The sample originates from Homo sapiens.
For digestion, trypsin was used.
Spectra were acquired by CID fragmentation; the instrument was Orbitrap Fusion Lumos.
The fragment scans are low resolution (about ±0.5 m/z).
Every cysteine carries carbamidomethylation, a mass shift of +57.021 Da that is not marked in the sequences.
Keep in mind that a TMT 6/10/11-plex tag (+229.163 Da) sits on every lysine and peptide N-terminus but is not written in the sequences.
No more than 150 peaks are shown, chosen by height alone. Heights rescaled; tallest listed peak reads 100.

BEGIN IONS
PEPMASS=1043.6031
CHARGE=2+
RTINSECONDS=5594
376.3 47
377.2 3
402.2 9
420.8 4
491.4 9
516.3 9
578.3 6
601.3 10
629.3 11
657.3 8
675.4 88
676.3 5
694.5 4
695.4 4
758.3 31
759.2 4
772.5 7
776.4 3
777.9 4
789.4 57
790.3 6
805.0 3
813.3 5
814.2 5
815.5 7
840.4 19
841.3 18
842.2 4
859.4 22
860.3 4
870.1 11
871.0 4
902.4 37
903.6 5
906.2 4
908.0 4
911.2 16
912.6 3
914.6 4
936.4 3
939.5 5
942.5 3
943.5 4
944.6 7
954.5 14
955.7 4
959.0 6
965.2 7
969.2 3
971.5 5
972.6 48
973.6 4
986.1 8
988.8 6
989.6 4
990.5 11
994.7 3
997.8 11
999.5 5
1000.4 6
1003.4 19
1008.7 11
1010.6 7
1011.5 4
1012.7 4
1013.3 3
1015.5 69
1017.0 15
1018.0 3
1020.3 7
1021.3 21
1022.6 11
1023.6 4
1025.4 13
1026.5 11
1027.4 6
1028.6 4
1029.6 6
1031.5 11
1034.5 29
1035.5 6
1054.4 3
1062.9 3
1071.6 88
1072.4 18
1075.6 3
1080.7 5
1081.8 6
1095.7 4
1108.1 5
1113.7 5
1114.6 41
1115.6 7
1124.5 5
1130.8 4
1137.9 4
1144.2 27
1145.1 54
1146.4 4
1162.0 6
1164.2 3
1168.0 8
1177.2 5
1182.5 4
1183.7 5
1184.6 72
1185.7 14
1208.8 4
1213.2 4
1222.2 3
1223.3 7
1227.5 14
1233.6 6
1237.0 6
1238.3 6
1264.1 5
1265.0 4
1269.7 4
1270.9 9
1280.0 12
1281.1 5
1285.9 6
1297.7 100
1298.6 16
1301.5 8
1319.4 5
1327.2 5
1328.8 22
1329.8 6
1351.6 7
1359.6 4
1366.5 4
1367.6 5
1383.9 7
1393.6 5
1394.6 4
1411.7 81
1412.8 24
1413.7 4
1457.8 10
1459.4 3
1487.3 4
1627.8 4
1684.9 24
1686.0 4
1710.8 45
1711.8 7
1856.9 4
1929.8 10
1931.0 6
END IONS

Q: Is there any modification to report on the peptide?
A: No.

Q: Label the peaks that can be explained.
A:
| m/z | ion |
|---|---|
| 376.3 | y1 |
| 377.2 | y1 isotope |
| 402.2 | b2 |
| 491.4 | y2 |
| 516.3 | b3 |
| 578.3 | y3 |
| 601.3 | a4 |
| 629.3 | b4 |
| 657.3 | y4-H2O |
| 675.4 | y4 |
| 676.3 | y4 isotope |
| 758.3 | b5 |
| 759.2 | b5 isotope |
| 772.5 | y5-NH3 |
| 789.4 | y5 |
| 790.3 | y5 isotope |
| 859.4 | b6 |
| 860.3 | b6 isotope |
| 902.4 | y6 |
| 903.6 | y6 isotope |
| 954.5 | b7-H2O |
| 955.7 | b7-H2O isotope |
| 972.6 | b7 |
| 973.6 | b7 isotope |
| 1015.5 | y7 |
| 1034.5 | precursor-H2O(2+) |
| 1071.6 | b8 |
| 1072.4 | b8 isotope |
| 1114.6 | y8 |
| 1115.6 | y8 isotope |
| 1184.6 | b9 |
| 1185.7 | b9 isotope |
| 1269.7 | a10 |
| 1297.7 | b10 |
| 1298.6 | b10 isotope |
| 1328.8 | y10 |
| 1329.8 | y10 isotope |
| 1411.7 | b11 |
| 1412.8 | b11 isotope |
| 1457.8 | y11 |
| 1684.9 | y13 |
| 1686.0 | y13 isotope |
| 1710.8 | b14 |
| 1711.8 | b14 isotope |

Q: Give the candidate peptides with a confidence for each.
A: GDNLETLVLLNPSDK (near certain)